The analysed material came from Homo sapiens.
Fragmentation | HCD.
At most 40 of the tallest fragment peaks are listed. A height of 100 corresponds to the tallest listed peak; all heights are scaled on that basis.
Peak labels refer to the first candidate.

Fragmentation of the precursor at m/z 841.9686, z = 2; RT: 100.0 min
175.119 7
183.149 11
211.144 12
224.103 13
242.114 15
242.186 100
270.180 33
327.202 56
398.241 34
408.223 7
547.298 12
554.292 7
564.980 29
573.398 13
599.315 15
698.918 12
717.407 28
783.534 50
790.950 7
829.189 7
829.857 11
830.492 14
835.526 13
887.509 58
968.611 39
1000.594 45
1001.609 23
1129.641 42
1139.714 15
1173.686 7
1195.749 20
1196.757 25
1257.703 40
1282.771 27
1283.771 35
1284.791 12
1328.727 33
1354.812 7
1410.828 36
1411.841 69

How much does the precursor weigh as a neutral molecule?
Neutral mass = 2 × (m/z − 1.00728) = 1681.923 Da.

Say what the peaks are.
* 175.119 = y1 +R
* 717.407 = y6
* 830.492 = y7 +L
* 887.509 = y8 +G
* 1000.594 = y9 +L
* 1129.641 = y10 +E
* 1257.703 = y11 +Q
* 1328.727 = y12 +A
* 242.114 = b3 +GPS
* 554.292 = b6 +LAQ
* 224.103 = b3-H2O
* 408.223 = b5-H2O

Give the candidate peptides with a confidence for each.
GPSLAQELGLGC[+57.0215]VLIR (confident, 99%)

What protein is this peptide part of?
Adenine phosphoribosyltransferase (APRT, P07741), residues 72 to 87.

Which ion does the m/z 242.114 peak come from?
m/z 242.114 is assigned as b3, that is, the first 3 residues (GPS), charge 1+.